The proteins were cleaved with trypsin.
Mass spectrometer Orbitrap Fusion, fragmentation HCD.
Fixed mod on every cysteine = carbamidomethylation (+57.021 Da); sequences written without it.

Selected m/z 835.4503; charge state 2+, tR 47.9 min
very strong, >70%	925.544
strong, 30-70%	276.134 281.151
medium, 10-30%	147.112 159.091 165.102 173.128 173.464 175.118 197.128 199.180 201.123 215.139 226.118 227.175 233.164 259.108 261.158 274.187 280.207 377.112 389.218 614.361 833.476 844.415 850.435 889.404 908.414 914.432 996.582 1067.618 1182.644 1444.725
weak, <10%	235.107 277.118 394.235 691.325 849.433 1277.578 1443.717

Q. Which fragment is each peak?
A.
ion	m/z
y1+	175.118
y5+	614.361
y8+	925.544
y9+	996.582
y10+	1067.618
y11+	1182.644
y13+	1443.717
b2+	227.175
a2+	199.180
int. TCD	377.112
y13+ 13C	1444.725

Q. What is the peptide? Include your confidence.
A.
#1 LITCDAAPTLPLTQR [99%]

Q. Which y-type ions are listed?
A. y1, y5, y8, y9, y10, y11 and y13.

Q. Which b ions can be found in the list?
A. b2.

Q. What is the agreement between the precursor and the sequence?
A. The computed m/z is 835.4507; the error is therefore -0.5 ppm.